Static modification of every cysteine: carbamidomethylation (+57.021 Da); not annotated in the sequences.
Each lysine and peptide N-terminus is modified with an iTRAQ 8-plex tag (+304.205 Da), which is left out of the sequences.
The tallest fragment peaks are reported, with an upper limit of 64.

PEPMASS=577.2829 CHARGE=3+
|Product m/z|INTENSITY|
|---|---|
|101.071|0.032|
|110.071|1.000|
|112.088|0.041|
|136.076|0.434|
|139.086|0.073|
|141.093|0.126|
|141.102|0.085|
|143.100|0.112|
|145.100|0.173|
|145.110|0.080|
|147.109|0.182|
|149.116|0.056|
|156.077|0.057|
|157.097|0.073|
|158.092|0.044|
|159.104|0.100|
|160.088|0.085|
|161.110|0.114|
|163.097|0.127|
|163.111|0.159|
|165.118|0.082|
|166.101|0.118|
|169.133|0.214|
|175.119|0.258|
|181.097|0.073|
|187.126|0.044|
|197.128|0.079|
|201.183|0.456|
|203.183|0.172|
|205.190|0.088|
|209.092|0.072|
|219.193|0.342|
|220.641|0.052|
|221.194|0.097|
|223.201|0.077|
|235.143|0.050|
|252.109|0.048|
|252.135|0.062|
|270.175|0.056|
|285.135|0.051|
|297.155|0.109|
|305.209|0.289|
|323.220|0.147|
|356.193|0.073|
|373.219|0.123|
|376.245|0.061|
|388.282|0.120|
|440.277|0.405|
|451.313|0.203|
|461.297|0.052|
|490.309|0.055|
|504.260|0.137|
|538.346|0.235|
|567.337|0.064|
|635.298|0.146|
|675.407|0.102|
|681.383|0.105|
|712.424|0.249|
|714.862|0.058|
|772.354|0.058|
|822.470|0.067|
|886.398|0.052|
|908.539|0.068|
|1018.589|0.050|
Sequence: YVNYNHMMPTR
Confidence: 0.99
Lower-ranked matches: -
PTMs: only the fixed ones | Chemical formula: C69[13C]7H116N21[15N]O20S2 | Precursor error: -6.6 ppm | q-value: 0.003 | Observed mass: 1728.827 Da | Order not fixed by the main ion series: Y1-V2, P9-T10
Fragment ions: 110.07 -> imm(H), 136.08 -> imm(Y), 440.28 -> a(1), 305.21 -> tag ion, 175.12 -> y(1), 635.30 -> y(5), 504.26 -> y(4), 373.22 -> y(3), 681.38 -> b(3), 356.19 -> y(3)-NH3, 567.34 -> b(2), 772.35 -> y(6), 886.40 -> y(7), 158.09 -> y(1)-NH3, 112.09 -> imm(R-NH3)

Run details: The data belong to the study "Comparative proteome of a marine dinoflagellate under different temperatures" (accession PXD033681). In terms of species, the sample is from Prorocentrum donghaiense. Recorded for this sample: material: cells; medium: K medium in filtered seawater (30 psu); itraq mix: 19, 22, 25 and 28 °C, two biological replicates each. Protein digestion was performed with trypsin. Measured on Q Exactive (HCD).